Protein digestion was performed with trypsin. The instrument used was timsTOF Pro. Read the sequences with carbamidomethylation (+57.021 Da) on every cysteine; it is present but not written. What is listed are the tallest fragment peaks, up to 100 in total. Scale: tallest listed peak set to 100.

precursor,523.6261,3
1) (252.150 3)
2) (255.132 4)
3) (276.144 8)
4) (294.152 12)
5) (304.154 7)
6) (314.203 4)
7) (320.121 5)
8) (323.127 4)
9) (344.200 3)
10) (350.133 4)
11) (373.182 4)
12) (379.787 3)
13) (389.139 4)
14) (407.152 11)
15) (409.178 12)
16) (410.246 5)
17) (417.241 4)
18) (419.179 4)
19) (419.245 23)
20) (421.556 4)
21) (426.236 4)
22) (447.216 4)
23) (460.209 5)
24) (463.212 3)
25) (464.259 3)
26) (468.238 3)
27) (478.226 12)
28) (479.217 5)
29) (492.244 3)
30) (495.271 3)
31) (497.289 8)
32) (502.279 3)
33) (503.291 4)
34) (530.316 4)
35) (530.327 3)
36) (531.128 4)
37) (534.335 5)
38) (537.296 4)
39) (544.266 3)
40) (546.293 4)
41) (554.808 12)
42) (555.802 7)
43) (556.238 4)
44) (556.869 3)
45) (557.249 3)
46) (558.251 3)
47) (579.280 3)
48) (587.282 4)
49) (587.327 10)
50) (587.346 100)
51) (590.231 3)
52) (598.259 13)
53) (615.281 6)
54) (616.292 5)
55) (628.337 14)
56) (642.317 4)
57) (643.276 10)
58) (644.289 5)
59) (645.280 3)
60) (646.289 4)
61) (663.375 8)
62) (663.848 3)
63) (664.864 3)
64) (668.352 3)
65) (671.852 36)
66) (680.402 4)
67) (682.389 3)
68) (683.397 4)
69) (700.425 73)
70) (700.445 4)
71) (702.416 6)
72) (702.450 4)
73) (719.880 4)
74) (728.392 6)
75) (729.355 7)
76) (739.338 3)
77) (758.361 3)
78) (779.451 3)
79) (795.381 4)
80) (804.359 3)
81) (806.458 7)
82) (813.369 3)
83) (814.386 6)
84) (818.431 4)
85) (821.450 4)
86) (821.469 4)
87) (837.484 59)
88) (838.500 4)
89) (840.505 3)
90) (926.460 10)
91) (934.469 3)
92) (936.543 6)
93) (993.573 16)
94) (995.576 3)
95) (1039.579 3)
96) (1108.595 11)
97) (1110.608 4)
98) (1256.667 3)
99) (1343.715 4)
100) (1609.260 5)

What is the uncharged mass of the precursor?
1567.856 Da, where the mass equals 3 times (m/z − 1.00728).

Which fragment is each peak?
y2 +ER at 304.154, y3 +I at 417.241, y4 +I at 530.327, y5 +G at 587.346, y6 +L at 700.425, y7 +H at 837.484, y7++ at 419.245, y8 +V at 936.543, y9 +G at 993.573, y9++ at 497.289, y10 +D at 1108.595, y10++ at 554.808, y11++ +F at 628.337, y12++ +S at 671.852, y13++ +L at 728.392, b3 +LLS at 314.203, y6-NH3 at 683.397, y7-H2O++ at 410.246, y10-NH3++ at 546.293, y13-NH3++ at 719.880, internal GVH at 294.152, internal FDG at 320.121, internal SFD at 350.133, internal SFDG at 407.152, internal DGVH at 409.178, internal LSFD at 463.212

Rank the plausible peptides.
LLSFDGVHLGIIER [0.99]

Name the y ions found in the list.
y2, y3, y4, y5, y6, y7, y8, y9, y10, y11, y12 and y13.